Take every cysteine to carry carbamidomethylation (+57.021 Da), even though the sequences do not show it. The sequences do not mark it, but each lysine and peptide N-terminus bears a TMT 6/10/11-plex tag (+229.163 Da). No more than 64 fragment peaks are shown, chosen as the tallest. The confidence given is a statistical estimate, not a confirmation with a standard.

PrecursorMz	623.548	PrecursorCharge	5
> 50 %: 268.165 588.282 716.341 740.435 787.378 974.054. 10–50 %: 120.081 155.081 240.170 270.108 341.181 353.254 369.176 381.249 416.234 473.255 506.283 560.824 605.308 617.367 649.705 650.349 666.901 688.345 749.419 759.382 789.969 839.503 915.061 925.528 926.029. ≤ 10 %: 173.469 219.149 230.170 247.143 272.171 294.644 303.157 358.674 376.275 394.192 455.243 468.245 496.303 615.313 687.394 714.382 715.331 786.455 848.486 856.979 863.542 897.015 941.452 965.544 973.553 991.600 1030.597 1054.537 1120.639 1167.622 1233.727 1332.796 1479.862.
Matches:
1. GEGDQAPGILPGDVVFVIEQKPHPR - 99%
Molecular formula: C135[13C]8H227N35[15N]2O40 | Bonds covered: 20 of 24 | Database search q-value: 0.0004 | Source protein: Mitochondrial protein import protein mas5-like protein (CTHT_0067190, G0SGQ5) | Observed mass: 3112.704 Da | Order not fixed by the main ion series: G1-E2, P7-G8, P22-H23, P24-R25
Explained peaks: 120.08 (F immonium) | 155.08 (internal PG) | 219.15 (internal VF-CO) | 230.17 (whole tag) | 247.14 (internal VF) | 268.17 (internal PGI) | 270.11 (internal PGD) | 272.17 (y2) | 369.18 (internal PGDV) | 381.25 (internal PGIL) | 416.23 (b2) | 455.24 (b3-H2O) | 468.25 (internal PGDVV) | 473.26 (b3) | 496.30 (y6^2+) | 506.28 (y4) | 560.82 (y7^2+) | 588.28 (b4) | 615.31 (internal PGDVVF) | 617.37 (y8^2+) | 649.71 (y15^3+) | 666.90 (y9^2+) | 687.39 (y16^3+) | 688.35 (a5) | 716.34 (b5) | 740.44 (y10^2+) | 759.38 (a6) | 787.38 (b6) | 789.97 (y11^2+) | 839.50 (y12^2+) | 863.54 (y5) | 897.02 (y13^2+) | 925.53 (y14^2+) | 926.03 (y14^2+ iso1) | 941.45 (b8) | 965.54 (y15-NH3^2+) | 974.05 (y15^2+) | 991.60 (y6) | 1030.60 (y16^2+) | 1054.54 (b9) | 1120.64 (y7) | 1167.62 (b10) | 1233.73 (y8) | 1332.80 (y9) | 1479.86 (y10)

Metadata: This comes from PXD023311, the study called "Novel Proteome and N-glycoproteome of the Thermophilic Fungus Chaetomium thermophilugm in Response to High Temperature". The sample was obtained from Thermochaetoides thermophila. Sample conditions: strain: CGMCC 3.17990; material: mycelium; medium: CCM medium; time: 3 days growth; temperature: 30, 50 and 55 °C mixed in one TMT set; fraction: 2. Digestion: trypsin. Instrument = Q Exactive Plus; fragmentation = HCD.